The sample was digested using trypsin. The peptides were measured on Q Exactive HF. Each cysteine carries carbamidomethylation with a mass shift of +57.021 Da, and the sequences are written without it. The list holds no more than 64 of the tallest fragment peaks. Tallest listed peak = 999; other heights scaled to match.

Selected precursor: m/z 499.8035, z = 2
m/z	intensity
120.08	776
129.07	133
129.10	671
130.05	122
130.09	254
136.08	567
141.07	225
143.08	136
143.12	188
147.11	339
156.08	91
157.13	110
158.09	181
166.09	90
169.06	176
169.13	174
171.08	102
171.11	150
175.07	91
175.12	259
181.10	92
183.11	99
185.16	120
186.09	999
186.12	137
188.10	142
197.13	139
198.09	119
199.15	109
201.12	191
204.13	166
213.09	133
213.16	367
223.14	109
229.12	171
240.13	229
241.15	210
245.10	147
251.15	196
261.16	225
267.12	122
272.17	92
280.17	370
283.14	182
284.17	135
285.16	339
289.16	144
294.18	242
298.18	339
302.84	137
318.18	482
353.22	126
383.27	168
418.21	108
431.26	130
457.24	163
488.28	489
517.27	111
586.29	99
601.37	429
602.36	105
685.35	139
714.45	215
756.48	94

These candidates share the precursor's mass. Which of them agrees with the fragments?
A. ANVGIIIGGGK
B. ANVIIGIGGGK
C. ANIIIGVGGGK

ANVIIGIGGGK (B).

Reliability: 0.99
Assignments:
- y1-H2O, 129.10
- y1-NH3, 130.09
- y1, 147.11
- a2, 158.09
- b2-NH3, 169.06
- b2, 186.09
- y2-H2O, 186.12
- y2, 204.13
- y3, 261.16
- b3, 285.16
- y4, 318.18
- int VIIG, 383.27
- y5, 431.26
- y6, 488.28
- y7, 601.37
- y8, 714.45